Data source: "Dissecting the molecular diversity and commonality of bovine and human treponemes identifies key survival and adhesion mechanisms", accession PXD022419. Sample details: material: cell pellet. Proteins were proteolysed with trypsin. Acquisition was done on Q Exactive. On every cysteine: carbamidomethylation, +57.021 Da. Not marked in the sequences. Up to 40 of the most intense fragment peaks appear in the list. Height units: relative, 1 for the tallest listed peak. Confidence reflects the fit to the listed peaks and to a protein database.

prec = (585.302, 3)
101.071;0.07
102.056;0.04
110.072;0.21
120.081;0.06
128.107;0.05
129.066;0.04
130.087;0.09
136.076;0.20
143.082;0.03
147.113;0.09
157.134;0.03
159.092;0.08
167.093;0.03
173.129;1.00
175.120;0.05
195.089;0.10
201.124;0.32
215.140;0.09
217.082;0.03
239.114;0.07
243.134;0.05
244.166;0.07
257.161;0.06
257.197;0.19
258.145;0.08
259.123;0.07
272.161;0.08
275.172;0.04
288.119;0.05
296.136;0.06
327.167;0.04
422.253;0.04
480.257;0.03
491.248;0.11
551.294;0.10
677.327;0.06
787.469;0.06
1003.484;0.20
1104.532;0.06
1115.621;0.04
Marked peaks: 147.11: y1 | 275.17: y2 | 491.25: y4 | 677.33: y5 | 1003.48: y8 | 1104.53: y9 | 201.12: b2 | 272.16: b3 | 130.09: y1-NH3 | 257.16: y2-H2O | 258.15: y2-NH3 | 173.13: a2 | 244.17: a3 | 143.08: AA internal | 167.09: GH-CO internal | 195.09: GH internal | 217.08: SE internal | 239.11: HT internal | 296.14: GHT internal | 327.17: PTQ internal | 101.07: imm. Q | 102.06: imm. E | 110.07: imm. H | 159.09: imm. W
Hits:
* SLAALGHTPTQWSEQK - 99%
Modified residues: none | Calculated monoisotopic mass: 1752.8795 Da | Matched intensity: 73% | Bonds covered: 8 of 15 | Protein: PDZ domain-containing protein (HMPREF9195_01421, A0AA87TGD0) | Observed mass: 1752.884 Da | Residues the ladder does not order: S1-L2, A4-H7, P9-Q11, S13-E14